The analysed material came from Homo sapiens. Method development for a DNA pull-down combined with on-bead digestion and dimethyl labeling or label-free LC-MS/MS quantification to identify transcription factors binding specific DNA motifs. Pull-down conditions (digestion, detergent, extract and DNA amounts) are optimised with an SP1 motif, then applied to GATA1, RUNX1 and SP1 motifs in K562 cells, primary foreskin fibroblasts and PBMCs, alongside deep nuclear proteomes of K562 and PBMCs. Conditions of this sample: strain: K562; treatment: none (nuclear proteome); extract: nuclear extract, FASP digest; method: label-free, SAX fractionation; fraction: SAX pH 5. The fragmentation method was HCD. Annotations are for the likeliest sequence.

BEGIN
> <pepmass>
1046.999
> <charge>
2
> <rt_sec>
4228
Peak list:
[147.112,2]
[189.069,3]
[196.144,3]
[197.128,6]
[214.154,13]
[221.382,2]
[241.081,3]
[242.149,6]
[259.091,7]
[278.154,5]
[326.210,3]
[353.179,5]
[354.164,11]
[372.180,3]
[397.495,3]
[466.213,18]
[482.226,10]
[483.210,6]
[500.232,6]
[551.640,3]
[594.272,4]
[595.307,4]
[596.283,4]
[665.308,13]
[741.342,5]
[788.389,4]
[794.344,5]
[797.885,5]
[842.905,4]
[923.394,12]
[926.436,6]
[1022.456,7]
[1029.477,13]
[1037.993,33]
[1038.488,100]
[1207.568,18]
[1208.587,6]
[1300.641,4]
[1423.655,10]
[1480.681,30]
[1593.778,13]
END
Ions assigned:
147.112	y1 +K
278.154	y2 +M
466.213	y4 +GM
594.272	y5 +Q
665.308	y6 +A
794.344	y7 +E
923.394	y8 +E
1022.456	y9 +V
1207.568	y11 +GK
1423.655	y13 +SE
1480.681	y14 +G
1593.778	y15 +L
926.436	y17^2+ +EE
242.149	b2 +QI
500.232	b4 +EE
842.905	b16^2+
788.389	y15-H2O^2+
353.179	b3-H2O
354.164	b3-NH3
482.226	b4-H2O
483.210	b4-NH3
595.307	b5-H2O
596.283	b5-NH3
214.154	a2
1037.993	precursor-H2O^2+
1038.488	precursor-NH3^2+
189.069	internal-GM
241.081	internal-EE-H2O
259.091	internal-EE
Candidate: QIEELGSEGKVEEAQGMMK - firm
Calculated monoisotopic mass: 2091.9817 Da